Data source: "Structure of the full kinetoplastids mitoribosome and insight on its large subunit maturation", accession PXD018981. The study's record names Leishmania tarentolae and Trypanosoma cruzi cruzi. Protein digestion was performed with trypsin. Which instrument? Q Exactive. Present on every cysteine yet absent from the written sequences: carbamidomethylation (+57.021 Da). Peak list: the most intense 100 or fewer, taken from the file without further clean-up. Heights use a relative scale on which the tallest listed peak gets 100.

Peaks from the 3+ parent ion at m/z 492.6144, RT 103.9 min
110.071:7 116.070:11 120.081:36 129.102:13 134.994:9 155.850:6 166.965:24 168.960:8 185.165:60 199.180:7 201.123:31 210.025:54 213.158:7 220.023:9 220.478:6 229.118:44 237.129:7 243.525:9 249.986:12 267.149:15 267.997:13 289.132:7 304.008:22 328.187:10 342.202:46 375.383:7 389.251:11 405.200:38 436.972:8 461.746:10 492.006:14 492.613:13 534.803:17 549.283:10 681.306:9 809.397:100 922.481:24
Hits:
  VIDLILPYCKGGK, very high, 99%
Elemental formula: C68H114N16O18S | Theoretical neutral mass: 1474.8218 Da | Share of listed intensity explained: 47% | Bond coverage: 6 of 12
Fragment assignments:
389.251  y4
549.283  y5 +C
809.397  y7 +PY
405.200  y7 2+
922.481  y8 +L
461.746  y8 2+
213.158  b2 +VI
328.187  b3 +D
129.102  y1-H2O
185.165  a2
492.613  parent 3+
342.202  int IDL